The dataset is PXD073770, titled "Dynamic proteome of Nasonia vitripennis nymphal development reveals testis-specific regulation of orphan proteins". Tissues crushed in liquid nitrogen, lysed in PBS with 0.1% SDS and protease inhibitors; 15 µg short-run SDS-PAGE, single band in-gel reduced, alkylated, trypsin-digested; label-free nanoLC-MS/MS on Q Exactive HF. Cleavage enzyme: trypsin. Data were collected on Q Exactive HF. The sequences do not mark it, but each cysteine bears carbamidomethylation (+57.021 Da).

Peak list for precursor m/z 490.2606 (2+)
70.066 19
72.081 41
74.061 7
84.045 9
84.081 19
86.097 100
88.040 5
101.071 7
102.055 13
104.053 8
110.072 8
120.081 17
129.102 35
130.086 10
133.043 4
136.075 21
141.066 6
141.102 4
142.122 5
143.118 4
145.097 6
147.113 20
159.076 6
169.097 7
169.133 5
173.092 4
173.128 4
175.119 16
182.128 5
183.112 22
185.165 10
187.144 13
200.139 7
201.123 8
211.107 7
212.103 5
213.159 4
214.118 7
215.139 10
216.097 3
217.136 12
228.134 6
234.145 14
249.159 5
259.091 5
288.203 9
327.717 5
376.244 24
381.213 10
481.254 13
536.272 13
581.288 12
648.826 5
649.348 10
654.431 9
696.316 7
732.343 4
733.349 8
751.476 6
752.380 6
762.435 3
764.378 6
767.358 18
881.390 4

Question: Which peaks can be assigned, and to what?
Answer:
72.081	imm V
84.045	imm E-18
84.081	imm K-17
86.097	imm L/I
101.071	a1
102.055	imm E
120.081	imm F
129.102	y1-18
130.086	y1-17
147.113	y1
200.139	a2
211.107	b2-17
228.134	b2
234.145	y2
381.213	y3
481.254	parent-18^2+
581.288	b5-18
752.380	y6

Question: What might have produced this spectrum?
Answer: QVEEIFSK 0.98

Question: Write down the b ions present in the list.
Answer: b2.